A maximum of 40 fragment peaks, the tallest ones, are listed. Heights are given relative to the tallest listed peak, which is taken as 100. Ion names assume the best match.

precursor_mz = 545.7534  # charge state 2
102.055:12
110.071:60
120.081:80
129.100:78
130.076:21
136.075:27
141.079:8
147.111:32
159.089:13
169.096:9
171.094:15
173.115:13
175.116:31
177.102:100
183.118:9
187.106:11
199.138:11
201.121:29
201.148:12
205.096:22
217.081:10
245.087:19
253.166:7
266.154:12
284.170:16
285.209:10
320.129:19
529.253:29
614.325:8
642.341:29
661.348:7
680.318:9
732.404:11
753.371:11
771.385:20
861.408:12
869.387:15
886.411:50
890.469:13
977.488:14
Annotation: 147.111 = y1, 284.170 = y2, 529.253 = y4, 642.341 = y5, 771.385 = y6, 886.411 = y7, 205.096 = b2, 320.129 = b3, 753.371 = y6-H2O, 869.387 = y7-NH3, 177.102 = a2, 102.055 = E immonium, 110.071 = H immonium, 120.081 = F immonium
Proposed peptide: GFDELMNHK
Match confidence: very high
Theoretical neutral mass: 1089.4913 Da
Error: +0.8 ppm
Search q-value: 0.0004
Measured neutral mass: 1089.492 Da

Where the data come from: The protease here was trypsin.